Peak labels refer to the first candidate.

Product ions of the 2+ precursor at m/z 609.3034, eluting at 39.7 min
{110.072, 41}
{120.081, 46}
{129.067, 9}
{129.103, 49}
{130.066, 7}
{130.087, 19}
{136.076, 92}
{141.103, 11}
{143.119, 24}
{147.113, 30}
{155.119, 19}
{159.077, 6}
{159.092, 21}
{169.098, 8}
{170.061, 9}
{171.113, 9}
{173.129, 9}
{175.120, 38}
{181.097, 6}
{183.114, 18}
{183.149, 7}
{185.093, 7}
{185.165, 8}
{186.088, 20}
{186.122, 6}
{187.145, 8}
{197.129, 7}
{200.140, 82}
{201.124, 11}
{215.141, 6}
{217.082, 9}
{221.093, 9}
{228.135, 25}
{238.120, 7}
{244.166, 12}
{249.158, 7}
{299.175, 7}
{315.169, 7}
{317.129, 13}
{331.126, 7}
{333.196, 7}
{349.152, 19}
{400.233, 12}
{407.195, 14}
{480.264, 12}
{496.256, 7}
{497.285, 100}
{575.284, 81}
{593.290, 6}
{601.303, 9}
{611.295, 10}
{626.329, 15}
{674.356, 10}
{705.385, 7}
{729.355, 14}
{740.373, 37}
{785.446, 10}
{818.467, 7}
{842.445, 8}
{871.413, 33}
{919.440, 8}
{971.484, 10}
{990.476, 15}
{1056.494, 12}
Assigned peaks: 147.11 [y1], 407.20 [y3], 575.28 [y5], 674.36 [y6], 919.44 [y8], 990.48 [y9], 228.14 [b2], 299.18 [b3], 740.37 [b7], 129.10 [y1-H2O], 130.09 [y1-NH3], 200.14 [a2], 317.13 [int. ANM], 136.08 [imm(Y)]
Candidates:
  NIANMVPAYD(-18.01)K (85%)
Mods: dehydration on D10 | Molecular formula: C54H84N14O16S | Calculated mass: 1216.5910 Da | Matched intensity: 40% | Stretches of unproven order: N1-I2, N4-M5, Y9-D10

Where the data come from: The sample was digested using trypsin. Fragmented using HCD.